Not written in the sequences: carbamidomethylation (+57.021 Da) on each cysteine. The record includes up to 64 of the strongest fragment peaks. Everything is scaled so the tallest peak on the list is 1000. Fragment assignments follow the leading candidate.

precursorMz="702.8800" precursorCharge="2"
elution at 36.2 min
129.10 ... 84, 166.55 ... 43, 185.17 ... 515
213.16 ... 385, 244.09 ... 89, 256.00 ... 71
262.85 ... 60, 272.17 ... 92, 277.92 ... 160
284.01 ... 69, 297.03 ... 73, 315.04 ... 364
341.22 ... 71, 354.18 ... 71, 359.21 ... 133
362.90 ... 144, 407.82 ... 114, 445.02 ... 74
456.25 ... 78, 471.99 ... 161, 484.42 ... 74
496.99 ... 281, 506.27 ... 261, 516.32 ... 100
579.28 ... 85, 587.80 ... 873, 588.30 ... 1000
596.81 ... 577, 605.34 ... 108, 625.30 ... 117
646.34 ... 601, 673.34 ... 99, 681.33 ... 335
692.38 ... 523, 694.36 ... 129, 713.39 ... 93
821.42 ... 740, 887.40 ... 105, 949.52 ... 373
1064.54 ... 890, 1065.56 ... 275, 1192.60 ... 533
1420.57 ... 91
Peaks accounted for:
272.17  y2+ +PR
359.21  y3+ +S
506.27  y4+ +F
605.34  y5+ +V
692.38  y6+ +S
821.42  y7+ +E
949.52  y8+ +K
1064.54  y9+ +D
1192.60  y10+ +Q
596.81  y10++
646.34  y11++ +V
213.16  b2+ +IV
341.22  b3+ +Q
456.25  b4+ +D
713.39  b6+ +KE
587.80  y10-H2O++
588.30  y10-NH3++
185.17  a2+
244.09  internal-QD
Top candidate: IVQDKESVFSPR, strong, 90%
Mods: none
Formula: C62H101N17O20
Matched intensity: 71%
Bond coverage: 10 of 11
Source protein: Lysosome-associated membrane glycoprotein 3 (LAMP3, Q9UQV4)
Protein positions: 247-258

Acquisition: Organism: Homo sapiens. These are HCD spectra.